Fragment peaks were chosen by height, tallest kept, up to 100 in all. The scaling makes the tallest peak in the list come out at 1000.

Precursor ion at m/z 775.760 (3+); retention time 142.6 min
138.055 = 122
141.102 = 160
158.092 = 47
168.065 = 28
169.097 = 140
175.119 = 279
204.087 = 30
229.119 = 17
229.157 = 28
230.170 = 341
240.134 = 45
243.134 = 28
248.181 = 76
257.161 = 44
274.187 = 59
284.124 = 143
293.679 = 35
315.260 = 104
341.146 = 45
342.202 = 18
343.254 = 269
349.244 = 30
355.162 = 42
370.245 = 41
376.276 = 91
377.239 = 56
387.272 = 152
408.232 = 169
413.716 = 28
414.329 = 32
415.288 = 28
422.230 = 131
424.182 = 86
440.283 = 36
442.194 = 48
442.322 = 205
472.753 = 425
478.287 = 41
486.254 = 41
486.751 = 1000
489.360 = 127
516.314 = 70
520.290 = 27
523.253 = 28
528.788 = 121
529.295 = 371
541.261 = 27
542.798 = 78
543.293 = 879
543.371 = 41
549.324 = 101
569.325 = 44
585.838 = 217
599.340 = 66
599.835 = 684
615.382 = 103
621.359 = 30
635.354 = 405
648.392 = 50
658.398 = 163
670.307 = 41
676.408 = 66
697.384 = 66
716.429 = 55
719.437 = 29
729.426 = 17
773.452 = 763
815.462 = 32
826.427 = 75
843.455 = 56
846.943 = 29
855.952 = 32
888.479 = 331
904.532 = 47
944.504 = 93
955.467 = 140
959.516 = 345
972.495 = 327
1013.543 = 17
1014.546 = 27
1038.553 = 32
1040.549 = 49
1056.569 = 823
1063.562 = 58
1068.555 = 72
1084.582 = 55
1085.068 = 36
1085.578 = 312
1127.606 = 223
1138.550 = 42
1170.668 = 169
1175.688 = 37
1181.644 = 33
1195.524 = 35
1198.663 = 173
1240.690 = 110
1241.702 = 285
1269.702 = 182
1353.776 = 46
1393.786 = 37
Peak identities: 486.75 [b6^2], 543.29 [b7^2], 1056.57 [y10], 773.45 [y7], 599.84 [b8^2], 635.35 [b9^2], 959.52 [y9], 230.17 [cleaved tag], 888.48 [y8], 972.50 [b6], 1085.58 [b7], 1241.70 [a9], 175.12 [y1], 1127.61 [y11], 1269.70 [b9], 1198.66 [b8], 1170.67 [a8], 141.10 [int. AP-CO], 387.27 [y3], 284.12 [int. PAD], 169.10 [int. AP], 955.47 [b6-NH3], 422.23 [b5^2], 528.79 [y10^2], 1240.69 [y12], 615.38 [y5], 944.50 [a6], 826.43 [b5-NH3], 1068.56 [b7-NH3], 516.31 [y4], 697.38 [b4-NH3], 274.19 [y2], 843.46 [b5], 716.43 [y6], 442.19 [int. PADGT], 158.09 [y1-NH3], 1353.78 [y13], 341.15 [int. PADG], 240.13 [int. APA], 569.33 [b3-NH3], 257.16 [y2-NH3], 355.16 [int. APAD], 370.25 [y3-NH3], 440.28 [b2-NH3], 293.68 [b3^2], 1181.64 [b8-NH3], 1038.55 [y10-H2O], 815.46 [a5], 855.95 [b14^2], 846.94 [b14-H2O^2], 229.16 [b2^2], 243.13 [int. EL], 413.72 [b5-NH3^2], 541.26 [int. PADGTV], 342.20 [int. VEL], 229.12 [int. VE]
Proposed peptides:
1) (+229.16)-AREQEELLAPADGTVELVR: almost certain
Calculated monoisotopic mass: 2324.2539 Da | Explained intensity: 73% | Cleavages seen: 16 of 18 | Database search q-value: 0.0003 | From protein: Thymidine phosphorylase (TYMP, P19971) | Protein positions: 375-393 | Taxon: Homo sapiens | Order not fixed by the main ion series: A1-R2, Q4-E5
Likely also present: (+229.16)-FTAVAQTDLK(+229.16)/2 at m/z 776.46, with 376.28 [y1], 478.29 [b2], 489.36 [y2], 549.32 [b3], 648.39 [b4], 904.53 [y6], 1063.56 [b8], 1175.69 [y9]

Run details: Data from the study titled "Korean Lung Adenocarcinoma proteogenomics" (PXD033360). The sample comes from Homo sapiens. Conditions of this sample: material: lung tissue; clinical group: never-smoker lung adenocarcinoma without EGFR or ALK alteration; extract: tryptic peptides, high-pH reversed-phase fraction, global proteome; fraction: 12. Protease for the digest: trypsin. Instrument and fragmentation method: Q Exactive, HCD.